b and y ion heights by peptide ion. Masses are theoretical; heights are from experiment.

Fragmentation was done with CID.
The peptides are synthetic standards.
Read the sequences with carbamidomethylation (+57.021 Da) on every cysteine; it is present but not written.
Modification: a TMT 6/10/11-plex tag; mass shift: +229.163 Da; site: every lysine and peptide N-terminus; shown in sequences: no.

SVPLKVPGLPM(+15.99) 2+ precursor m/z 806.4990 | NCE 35
<pre>
263.11:8% [y2]
317.20:4% [b1]
416.27:9% [b2]
492.34:4% [b5^2]
513.32:21% [b3]
530.26:15% [y5]
541.87:17% [b6^2]
598.87:1% [y9^2]
618.91:24% [b8^2]
626.41:4% [b4]
629.33:3% [y6]
675.45:100% [b9^2]
723.98:6% [b10^2]
983.67:7% [b5]
986.59:1% [y7]
1082.73:30% [b6]
1196.73:9% [y9]
1236.81:2% [b8]
1295.80:1% [y10]
1349.89:13% [b9]
</pre>

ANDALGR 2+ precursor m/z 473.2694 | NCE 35
<pre>
175.12:10% [y1]
232.14:2% [y2]
301.21:6% [b1]
345.22:3% [y3]
415.25:6% [b2]
416.26:95% [y4]
530.28:100% [b3]
531.29:30% [y5]
601.31:17% [b4]
645.33:8% [y6]
714.40:19% [b5]
771.42:15% [b6]
</pre>

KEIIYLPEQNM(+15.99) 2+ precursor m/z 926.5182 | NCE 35
<pre>
408.15:2% [y3]
553.35:10% [b5^2]
587.43:3% [b1]
609.90:15% [b6^2]
634.25:52% [y5]
658.42:6% [b7^2]
716.47:6% [b2]
722.94:11% [b8^2]
747.33:13% [y6]
786.97:20% [b9^2]
829.55:14% [b3]
844.00:37% [b10^2]
910.40:6% [y7]
942.64:18% [b4]
1023.48:2% [y8]
1105.70:34% [b5]
1218.79:100% [b6]
1444.88:6% [b8]
1572.94:5% [b9]
</pre>

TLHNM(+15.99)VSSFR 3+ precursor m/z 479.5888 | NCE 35
<pre>
175.12:14% [y1]
248.63:17% [y4^2]
291.18:31% [b3^2]
322.19:6% [y2]
331.22:6% [b1]
348.21:100% [b4^2]
371.68:6% [y6^2]
409.22:20% [y3]
421.72:97% [b5^2]
428.70:23% [y7^2]
444.30:54% [b2]
471.26:40% [b6^2]
496.25:83% [y4]
497.23:29% [y8^2]
514.77:6% [b7^2]
553.77:14% [y9^2]
558.29:14% [b8^2]
581.36:66% [b3]
595.32:74% [y5]
631.82:26% [b9^2]
695.40:6% [b4]
742.36:17% [y6]
856.40:11% [y7]
</pre>